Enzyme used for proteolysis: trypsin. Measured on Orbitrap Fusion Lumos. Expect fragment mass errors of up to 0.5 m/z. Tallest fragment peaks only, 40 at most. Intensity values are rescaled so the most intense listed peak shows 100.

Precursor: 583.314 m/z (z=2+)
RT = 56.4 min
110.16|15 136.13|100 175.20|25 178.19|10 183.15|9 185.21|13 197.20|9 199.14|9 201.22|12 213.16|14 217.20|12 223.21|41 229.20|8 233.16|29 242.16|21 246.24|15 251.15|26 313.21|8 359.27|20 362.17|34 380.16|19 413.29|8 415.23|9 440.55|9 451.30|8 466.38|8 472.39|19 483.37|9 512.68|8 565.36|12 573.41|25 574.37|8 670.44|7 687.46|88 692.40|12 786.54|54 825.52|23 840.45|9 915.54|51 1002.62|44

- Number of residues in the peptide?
  The peptide has 10 residues.

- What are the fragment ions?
  175.20 is y1, 246.24 is y2, 359.27 is y3, 472.39 is y4, 573.41 is y5, 687.46 is y6, 786.54 is y7, 915.54 is y8, 1002.62 is y9, 251.15 is b2, 380.16 is b3, 229.20 is y2-NH3, 670.44 is y6-NH3, 233.16 is b2-H2O, 362.17 is b3-H2O, 223.21 is a2, 451.30 is a4

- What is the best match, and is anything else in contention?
  #1 YSEVNTLLAR, 0.99

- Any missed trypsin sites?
  No missed sites.

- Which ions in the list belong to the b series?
  b2 and b3.

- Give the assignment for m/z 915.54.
  m/z 915.54, ion y8, the last 8 residues (EVNTLLAR), charge 1+.